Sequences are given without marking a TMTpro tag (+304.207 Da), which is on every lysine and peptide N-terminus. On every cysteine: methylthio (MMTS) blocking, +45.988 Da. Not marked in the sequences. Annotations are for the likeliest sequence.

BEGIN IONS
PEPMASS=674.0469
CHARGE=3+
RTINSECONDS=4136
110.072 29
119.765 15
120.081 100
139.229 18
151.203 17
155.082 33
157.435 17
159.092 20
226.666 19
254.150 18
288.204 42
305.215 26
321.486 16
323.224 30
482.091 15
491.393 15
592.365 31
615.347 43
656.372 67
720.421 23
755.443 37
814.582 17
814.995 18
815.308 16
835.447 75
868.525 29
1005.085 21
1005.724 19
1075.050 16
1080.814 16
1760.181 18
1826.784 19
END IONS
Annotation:
* 120.081 = imm. F
* 288.204 = y2
* 305.215 = whole tag
* 592.365 = b3
* 656.372 = y6
* 720.421 = b4
* 755.443 = y7
* 835.447 = b5
* 868.525 = y8
Proposed sequence: TSVQDVFALVPAAEIR [good]
Mods: only the fixed ones | Calculated mass: 2019.1325 Da | Precursor mass error: -6.8 ppm | Explained intensity: 48% | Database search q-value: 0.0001 | Protein match: Protein HID1 (HID1, Q8IV36) | Position in protein: 41-56 | Species: Homo sapiens | Residues the ladder does not order: T1-V3, V6-A8, P11-E14, I15-R16

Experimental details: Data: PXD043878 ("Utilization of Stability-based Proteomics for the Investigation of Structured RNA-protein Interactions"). The biological source of the sample is Homo sapiens. Sample conditions: strain: LNCaP; material: nuclear lysate. Protease for the digest: trypsin. The spectra come from Orbitrap Exploris 480, and fragmentation was by HCD.